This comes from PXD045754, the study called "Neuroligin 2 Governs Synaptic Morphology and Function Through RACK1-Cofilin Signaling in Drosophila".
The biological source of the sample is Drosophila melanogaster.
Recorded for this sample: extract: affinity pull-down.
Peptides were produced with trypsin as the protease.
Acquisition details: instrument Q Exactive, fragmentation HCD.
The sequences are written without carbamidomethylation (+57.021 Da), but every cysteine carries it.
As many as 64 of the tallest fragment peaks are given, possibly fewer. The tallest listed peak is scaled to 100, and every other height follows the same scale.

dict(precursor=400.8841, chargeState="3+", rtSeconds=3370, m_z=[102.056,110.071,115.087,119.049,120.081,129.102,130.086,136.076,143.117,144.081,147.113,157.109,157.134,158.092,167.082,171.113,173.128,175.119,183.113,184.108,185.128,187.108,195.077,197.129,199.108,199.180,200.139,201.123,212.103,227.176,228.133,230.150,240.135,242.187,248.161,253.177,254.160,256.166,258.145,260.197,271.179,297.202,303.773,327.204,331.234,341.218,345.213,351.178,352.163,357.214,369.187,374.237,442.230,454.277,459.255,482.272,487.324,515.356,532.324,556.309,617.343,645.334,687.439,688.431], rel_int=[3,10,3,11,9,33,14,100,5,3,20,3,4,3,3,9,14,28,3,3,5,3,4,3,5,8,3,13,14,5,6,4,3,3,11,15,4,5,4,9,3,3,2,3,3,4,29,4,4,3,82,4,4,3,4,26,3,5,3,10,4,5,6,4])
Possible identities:
1. RPDIYPNPTK	0.99
Chemical formula: C54H85N15O16 | Theoretical neutral mass: 1199.6299 Da | Precursor error: +0.5 ppm | Intensity explained: 63% | Bond coverage: 8 of 9 | Taxon: Drosophila melanogaster
Fragment annotation:
| m/z | ion |
|---|---|
| 129.102 | y(1)-H2O |
| 130.086 | y(1)-NH3 |
| 136.076 | imm Y |
| 147.113 | y(1) |
| 171.113 | internal PT-CO |
| 184.108 | internal PN-CO |
| 199.108 | internal PT |
| 212.103 | internal PN |
| 230.150 | y(2)-H2O |
| 248.161 | y(2) |
| 254.160 | b(2) |
| 327.204 | y(3)-H2O |
| 345.213 | y(3) |
| 351.178 | b(3)-H2O |
| 352.163 | b(3)-NH3 |
| 369.187 | b(3) |
| 442.230 | y(4)-NH3 |
| 454.277 | a(4) |
| 459.255 | y(4) |
| 482.272 | b(4) |
| 556.309 | y(5) |
| 617.343 | a(5) |
| 645.334 | b(5) |